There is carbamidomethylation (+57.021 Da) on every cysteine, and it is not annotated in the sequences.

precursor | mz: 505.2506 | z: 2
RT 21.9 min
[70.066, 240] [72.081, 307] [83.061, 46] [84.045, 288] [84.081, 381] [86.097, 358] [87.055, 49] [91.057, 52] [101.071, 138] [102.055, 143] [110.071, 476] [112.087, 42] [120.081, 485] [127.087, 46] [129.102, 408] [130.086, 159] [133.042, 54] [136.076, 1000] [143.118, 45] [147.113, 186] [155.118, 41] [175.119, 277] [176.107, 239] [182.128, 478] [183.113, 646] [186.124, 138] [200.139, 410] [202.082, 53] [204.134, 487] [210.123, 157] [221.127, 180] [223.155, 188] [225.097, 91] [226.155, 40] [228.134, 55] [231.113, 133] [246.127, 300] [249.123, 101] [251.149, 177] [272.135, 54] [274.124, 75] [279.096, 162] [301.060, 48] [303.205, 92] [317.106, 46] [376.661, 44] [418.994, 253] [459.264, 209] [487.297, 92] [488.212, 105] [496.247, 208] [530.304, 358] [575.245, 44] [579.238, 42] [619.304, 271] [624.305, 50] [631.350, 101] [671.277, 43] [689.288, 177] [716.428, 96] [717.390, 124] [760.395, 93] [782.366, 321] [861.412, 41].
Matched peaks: 147.113 is y1 +K | 204.134 is y2 +G | 303.205 is y3 +V | 619.304 is y6 +DSN | 782.366 is y7 +Y | 228.134 is b2 +QV | 129.102 is y1-H2O | 130.086 is y1-NH3 | 186.124 is y2-H2O | 210.123 is b2-H2O | 488.212 is b4-H2O | 575.245 is b5-H2O | 689.288 is b6-H2O | 101.071 is a1 | 200.139 is a2 | 496.247 is prec-H2O++ | 317.106 is DSN internal | 72.081 is Imm-V | 84.045 is Imm-Q-NH3 | 84.081 is Imm-K-NH3 | 87.055 is Imm-N | 136.076 is Imm-Y
Plausible peptides:
- QVYDSNVGK [99%]
Theoretical neutral mass: 1008.4876 Da; Precursor error: -1.0 ppm; Explained intensity: 44%; Bonds covered: 5 of 8; Residues the ladder does not order: Q1-V2, D4-N6

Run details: Species: Dreissena polymorpha. Digest: trypsin. The peptides were measured on Q Exactive.